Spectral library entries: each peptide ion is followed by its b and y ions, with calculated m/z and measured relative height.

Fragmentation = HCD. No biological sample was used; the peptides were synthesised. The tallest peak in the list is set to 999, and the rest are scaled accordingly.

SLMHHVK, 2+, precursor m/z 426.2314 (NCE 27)
* 651.340;999 [y5]
* 201.123;443 [b2]
* 326.173;392 [y5^2]
* 520.299;375 [y4]
* 147.113;305 [y1]
* 383.240;274 [y3]
* 382.715;261 [y6^2]
* 606.282;205 [b5]
* 705.350;204 [b6]
* 246.181;139 [y2]
* 469.223;96 [b4]

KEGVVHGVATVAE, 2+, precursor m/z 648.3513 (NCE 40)
* 354.195;999 [b7^2]
* 148.060;740 [y1]
* 219.098;639 [y2]
* 403.730;495 [b8^2]
* 439.248;487 [b9^2]
* 650.362;320 [b6]
* 325.685;289 [b6^2]
* 707.383;238 [b7]
* 877.489;194 [b9]
* 806.452;189 [b8]
* 978.537;185 [b10]
* 489.772;179 [b10^2]
* 513.303;175 [b5]
* 258.145;94 [b2]
* 414.235;87 [b4]
* 1077.605;46 [b11]
* 539.306;39 [b11^2]
* 783.400;26 [y8]
* 315.166;22 [b3]
* 318.166;19 [y3]

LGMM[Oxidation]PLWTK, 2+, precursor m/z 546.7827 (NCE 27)
* 644.377;999 [y5]
* 979.474;536 [y8]
* 461.730;341 [y7^2]
* 791.412;324 [y6]
* 449.189;291 [b4]
* 302.153;200 [b3]
* 248.160;169 [y2]
* 434.240;132 [y3]
* 922.453;116 [y7]
* 171.113;110 [b2]
* 396.210;106 [y6^2]
* 490.241;90 [y8^2]
* 147.113;88 [y1]
* 845.405;47 [b7]
* 659.326;37 [b6]
* 546.241;26 [b5]
* 946.453;25 [b8]

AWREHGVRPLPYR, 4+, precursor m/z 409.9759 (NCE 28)
* 522.620;999 [y12^3]
* 479.285;630 [y8^2]
* 460.593;380 [y11^3]
* 435.235;150 [y3]
* 340.667;96 [b5^2]
* 547.815;90 [y9^2]
* 645.372;79 [y5]
* 175.119;77 [y1]
* 601.831;76 [b10^2]
* 365.545;75 [y9^3]
* 548.319;58 [y4]
* 450.774;51 [y7^2]
* 612.336;40 [y10^2]
* 338.182;40 [y2]
* 401.556;40 [b10^3]
* 369.178;33 [b6^2]
* 543.267;27 [b4]
* 218.121;22 [y3^2]
* 414.225;21 [b3]
* 331.511;20 [b8^3]
* 363.862;19 [b9^3]
* 258.124;17 [b2]
* 496.762;15 [b8^2]
* 323.190;12 [y5^2]
* 408.560;7 [y10^3]
* 433.907;6 [b11^3]
* 272.137;5 [b4^2]

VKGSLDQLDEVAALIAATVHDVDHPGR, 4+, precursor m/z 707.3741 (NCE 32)
* 637.815;999 [y12^2]
* 694.357;928 [y13^2]
* 466.252;704 [y4]
* 821.937;575 [y16^2]
* 786.418;502 [y15^2]
* 602.297;491 [y11^2]
* 750.900;406 [y14^2]
* 329.193;324 [y3]
* 932.433;321 [y8]
* 1085.547;316 [b10]
* 466.720;259 [y8^2]
* 795.374;208 [y7]
* 543.277;202 [b10^2]
* 566.778;182 [y10^2]
* 728.394;149 [b7]
* 680.347;132 [y6]
* 663.849;109 [b13^2]
* 871.471;106 [y17^2]
* 516.255;103 [y9^2]
* 628.330;101 [b12^2]
* 956.505;101 [b9]
* 1031.502;98 [y9]
* 478.756;92 [b9^2]
* 600.335;92 [b6]
* 1326.685;90 [b26^2]
* 1326.690;90 [b13]
* 1184.616;90 [b11]
* 1132.549;89 [y10]
* 581.279;89 [y5]
* 592.812;88 [b11^2]
* 1274.624;87 [y12]
* 993.506;81 [y19^2]
* 841.478;78 [b8]
* 1203.587;75 [y11]
* 175.119;73 [y1]
* 228.171;63 [b2]
* 720.391;52 [b14^2]
* 463.241;51 [y13^3]
* 935.992;43 [y18^2]
* 1255.653;40 [b12]
* 500.935;39 [y14^3]
* 1439.774;33 [b14]
* 548.294;32 [y16^3]
* 1387.708;30 [y13]
* 485.308;29 [b5]
* 700.367;26 [y20^3]
* 232.140;20 [y2]
* 364.701;18 [b7^2]
* 524.615;18 [y15^3]
* 425.546;17 [y12^3]
* 1171.590;16 [y22^2]
* 948.028;15 [b19^2]
* 898.494;14 [b18^2]
* 421.243;12 [b8^2]
* 1050.048;12 [y20^2]
* 233.630;11 [y4^2]
* 300.671;11 [b6^2]
* 372.224;10 [b4]
* 285.192;9 [b3]
* 165.100;4 [y3^2]

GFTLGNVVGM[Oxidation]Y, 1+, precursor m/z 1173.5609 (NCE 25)
* 689.362;999 [b7]
* 788.430;681 [b8]
* 755.339;313 [y7]
* 992.487;310 [b10]
* 485.206;306 [y4]
* 584.275;244 [y5]
* 386.138;217 [y3]
* 868.423;199 [y8]
* 969.471;182 [y9]
* 845.452;181 [b9]
* 698.318;149 [y6]
* 590.293;147 [b6]
* 329.117;104 [y2]
* 306.145;90 [b3]
* 419.229;59 [b4]
* 476.250;56 [b5]
* 205.097;5 [b2]

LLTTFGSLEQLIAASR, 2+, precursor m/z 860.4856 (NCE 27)
* 1144.632;999 [y11]
* 404.225;536 [y4]
* 887.495;417 [y8]
* 227.175;379 [b2]
* 1291.700;379 [y12]
* 1087.611;304 [y10]
* 517.309;269 [y5]
* 333.188;245 [y3]
* 1000.579;219 [y9]
* 758.452;212 [y7]
* 1493.796;194 [y14]
* 1392.748;177 [y13]
* 630.393;175 [y6]
* 328.223;174 [b3]
* 262.151;165 [y2]
* 747.402;128 [y14^2]
* 646.354;96 [y12^2]
* 576.339;79 [b5]
* 1090.578;68 [b10]
* 175.119;60 [y1]
* 1203.662;56 [b11]
* 720.393;49 [b7]
* 833.477;45 [b8]

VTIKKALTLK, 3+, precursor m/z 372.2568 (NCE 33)
* 673.461;999 [y6]
* 801.556;790 [y7]
* 147.113;648 [y1]
* 545.366;538 [y5]
* 401.281;357 [y7^2]
* 361.245;305 [y3]
* 508.347;305 [y9^2]
* 260.197;300 [y2]
* 474.329;191 [y4]
* 457.823;173 [y8^2]
* 201.123;120 [b2]

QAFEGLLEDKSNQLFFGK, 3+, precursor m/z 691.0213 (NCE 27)
* 798.425;999 [y14^2]
* 713.372;759 [y12^2]
* 936.481;626 [y16^2]
* 862.946;423 [y15^2]
* 656.830;287 [y11^2]
* 592.309;242 [y10^2]
* 351.203;240 [y3]
* 204.134;209 [y2]
* 769.914;198 [y13^2]
* 200.103;186 [b2]
* 498.271;178 [y4]
* 940.489;167 [y8]
* 971.999;154 [y17^2]
* 534.795;104 [y9^2]
* 611.355;94 [y5]
* 347.171;77 [b3]
* 853.457;62 [y7]
* 1183.611;62 [y10]
* 147.113;53 [y1]
* 739.414;50 [y6]
* 1068.584;38 [y9]
* 1312.653;34 [y11]
* 476.214;28 [b4]
* 962.976;18 [b17^2]
* 1425.737;17 [y12]
* 646.320;15 [b6]
* 666.825;14 [b12^2]
* 759.404;11 [b7]
* 730.854;11 [b13^2]
* 470.748;10 [y8^2]
* 787.396;6 [b14^2]
* 533.235;6 [b5]

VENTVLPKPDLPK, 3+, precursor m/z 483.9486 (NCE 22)
* 611.364;999 [y11^2]
* 675.885;581 [y12^2]
* 229.118;238 [b2]
* 794.477;104 [y7]
* 554.342;72 [y10^2]
* 454.284;47 [y8^2]
* 397.742;44 [y7^2]
* 503.818;43 [y9^2]
* 357.250;37 [y3]
* 907.561;28 [y8]
* 244.166;26 [y2]
* 569.329;25 [y5]
* 543.277;16 [b5]
* 444.209;15 [b4]
* 343.161;12 [b3]
* 1006.630;9 [y9]
* 978.562;9 [b9]
* 547.298;8 [b10^2]
* 603.840;5 [b11^2]
* 147.113;4 [y1]
* 656.361;3 [b6]
* 349.216;3 [y6^2]

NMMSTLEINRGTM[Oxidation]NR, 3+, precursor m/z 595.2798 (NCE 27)
* 769.874;999 [y13^2]
* 704.354;725 [y12^2]
* 246.091;175 [b2]
* 660.838;161 [y11^2]
* 610.314;94 [y10^2]
* 553.772;84 [y9^2]
* 377.131;69 [b3]
* 835.395;63 [y14^2]
* 489.251;44 [y8^2]
* 175.119;19 [y1]

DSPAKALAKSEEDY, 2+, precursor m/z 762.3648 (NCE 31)
* 661.335;999 [y12^2]
* 671.828;604 [b13^2]
* 1025.479;482 [y9]
* 704.851;408 [y13^2]
* 841.357;368 [y7]
* 570.288;351 [b6]
* 614.314;313 [b12^2]
* 182.081;305 [y1]
* 770.320;296 [y6]
* 297.108;291 [y2]
* 954.441;290 [y8]
* 371.156;280 [b4]
* 577.290;221 [y10^2]
* 683.372;218 [b7]
* 1153.573;202 [y10]
* 754.409;182 [b8]
* 300.119;172 [b3]
* 203.066;150 [b2]
* 1224.611;102 [y11]
* 426.151;90 [y3]
* 499.251;85 [b5]
* 549.793;84 [b11^2]
* 882.504;77 [b9]
* 642.225;69 [y5]
* 1321.663;60 [y12]
* 612.809;56 [y11^2]
* 1098.579;46 [b11]
* 1227.622;38 [b12]
* 485.272;31 [b10^2]
* 969.536;27 [b10]
* 555.193;25 [y4]
* 1342.649;12 [b13]

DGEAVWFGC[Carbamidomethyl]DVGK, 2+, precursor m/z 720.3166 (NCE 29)
* 968.429;999 [y8]
* 373.135;564 [b4]
* 782.350;510 [y7]
* 302.098;399 [b3]
* 635.282;386 [y6]
* 1067.498;244 [y9]
* 472.204;145 [b5]
* 1138.535;130 [y10]
* 204.134;127 [y2]
* 173.056;108 [b2]
* 303.203;72 [y3]
* 658.283;57 [b6]
* 578.260;54 [y5]
* 418.230;53 [y4]
* 805.352;28 [b7]
* 147.113;22 [y1]
* 484.718;20 [y8^2]
* 1236.499;6 [b11]